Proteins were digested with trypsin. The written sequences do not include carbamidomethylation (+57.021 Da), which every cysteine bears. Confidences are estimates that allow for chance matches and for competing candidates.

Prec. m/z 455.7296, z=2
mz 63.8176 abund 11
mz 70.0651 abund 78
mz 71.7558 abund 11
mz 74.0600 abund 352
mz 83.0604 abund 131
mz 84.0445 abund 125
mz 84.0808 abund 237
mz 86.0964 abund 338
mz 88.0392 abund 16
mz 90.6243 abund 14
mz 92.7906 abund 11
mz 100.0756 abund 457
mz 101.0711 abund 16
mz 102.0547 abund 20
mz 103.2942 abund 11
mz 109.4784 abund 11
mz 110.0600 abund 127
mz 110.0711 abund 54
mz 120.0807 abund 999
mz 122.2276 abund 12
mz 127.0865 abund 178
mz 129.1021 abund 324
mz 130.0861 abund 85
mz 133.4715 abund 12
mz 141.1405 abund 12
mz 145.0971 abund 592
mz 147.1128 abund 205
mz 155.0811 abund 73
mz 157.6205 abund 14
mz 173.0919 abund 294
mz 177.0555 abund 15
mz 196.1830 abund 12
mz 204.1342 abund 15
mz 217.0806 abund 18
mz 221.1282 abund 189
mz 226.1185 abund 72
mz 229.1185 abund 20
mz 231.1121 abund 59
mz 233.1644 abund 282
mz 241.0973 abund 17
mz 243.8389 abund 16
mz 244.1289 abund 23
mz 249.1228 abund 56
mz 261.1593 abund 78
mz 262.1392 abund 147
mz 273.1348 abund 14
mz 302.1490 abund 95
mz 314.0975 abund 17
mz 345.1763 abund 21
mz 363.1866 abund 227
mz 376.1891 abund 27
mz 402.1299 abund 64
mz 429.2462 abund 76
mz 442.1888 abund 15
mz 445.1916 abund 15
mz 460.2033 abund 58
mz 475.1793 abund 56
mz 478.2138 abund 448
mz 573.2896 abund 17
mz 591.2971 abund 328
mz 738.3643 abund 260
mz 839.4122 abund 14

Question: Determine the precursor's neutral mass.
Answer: From (m/z − 1.00728) × 2 we get 909.445 Da.

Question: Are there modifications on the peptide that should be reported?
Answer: No, there is none to report.

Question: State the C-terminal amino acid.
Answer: Residue: lysine (K).

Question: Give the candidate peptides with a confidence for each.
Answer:
- ATFIDTDK: firm

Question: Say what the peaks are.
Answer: y1 = 147.1128, y2 = 262.1392, y3 = 363.1866, y4 = 478.2138, y5 = 591.2971, y6 = 738.3643, y7 = 839.4122, b2 = 173.0919, y1-H2O = 129.1021, y1-NH3 = 130.0861, y2-H2O = 244.1289, y3-H2O = 345.1763, y4-H2O = 460.2033, y5-H2O = 573.2896, b2-H2O = 155.0811, b3-H2O = 302.1490, a2 = 145.0971, int(DT) = 217.0806, int(TF-CO) = 221.1282, int(ID) = 229.1185, int(TF-H2O) = 231.1121, int(FI-CO) = 233.1644, int(TF) = 249.1228, int(FI) = 261.1593, int(IDTD) = 445.1916, Imm-T = 74.0600, Imm-K-NH3 = 84.0808, Imm-L/I = 86.0964, Imm-D = 88.0392, Imm-F = 120.0807

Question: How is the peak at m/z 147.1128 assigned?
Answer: For m/z 147.1128, the assignment is y1: the last residue (K), charge 1+.

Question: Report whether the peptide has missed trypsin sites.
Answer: No site was missed.